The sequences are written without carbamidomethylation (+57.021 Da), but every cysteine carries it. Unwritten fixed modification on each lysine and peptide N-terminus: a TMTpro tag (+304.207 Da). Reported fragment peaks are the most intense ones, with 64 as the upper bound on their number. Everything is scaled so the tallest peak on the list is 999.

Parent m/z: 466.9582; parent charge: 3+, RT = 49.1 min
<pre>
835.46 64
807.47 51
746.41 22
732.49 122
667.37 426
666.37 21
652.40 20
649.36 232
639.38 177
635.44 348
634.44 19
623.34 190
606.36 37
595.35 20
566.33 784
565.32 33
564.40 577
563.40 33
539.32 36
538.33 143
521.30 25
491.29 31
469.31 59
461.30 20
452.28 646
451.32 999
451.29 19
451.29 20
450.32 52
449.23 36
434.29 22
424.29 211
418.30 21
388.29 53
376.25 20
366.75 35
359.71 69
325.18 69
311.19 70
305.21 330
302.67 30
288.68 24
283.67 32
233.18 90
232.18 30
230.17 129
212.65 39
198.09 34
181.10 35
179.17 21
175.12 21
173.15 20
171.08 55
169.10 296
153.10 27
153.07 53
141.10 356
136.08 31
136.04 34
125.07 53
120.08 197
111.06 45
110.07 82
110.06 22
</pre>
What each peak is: 451.32: y_1+, 564.40: y_2+, 635.44: y_3+, 732.49: y_4+, 366.75: y_4++, 452.28: b_1+, 566.33: b_2+, 667.37: b_3+, 835.46: b_5+, 434.29: y_1-NH3+, 649.36: b_3-H2O+, 746.41: b_4-H2O+, 424.29: a_1+, 538.33: a_2+, 639.38: a_3+, 807.47: a_5+, 141.10: internal-PA-CO, 169.10: internal-PA, 120.08: imm(F), 305.21: tag ion
First choice: FNTPALK
Match probability: 99%
Modified residues: only the fixed ones
Mass error: -0.0 ppm
Cleavages seen: 6 of 6
Protein's organism: Homo sapiens
Precursor neutral mass: 1397.853 Da
Stretches of unproven order: none

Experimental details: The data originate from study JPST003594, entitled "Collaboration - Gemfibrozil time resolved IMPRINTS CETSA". Species of origin: Homo sapiens. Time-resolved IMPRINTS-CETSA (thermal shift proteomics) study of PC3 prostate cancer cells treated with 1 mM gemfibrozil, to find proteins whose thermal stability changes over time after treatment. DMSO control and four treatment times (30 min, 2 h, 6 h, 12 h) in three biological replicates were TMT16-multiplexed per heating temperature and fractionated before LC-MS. Sample conditions: strain: PC3; fraction: 18. Proteins were digested with trypsin. These are HCD spectra acquired on Q Exactive.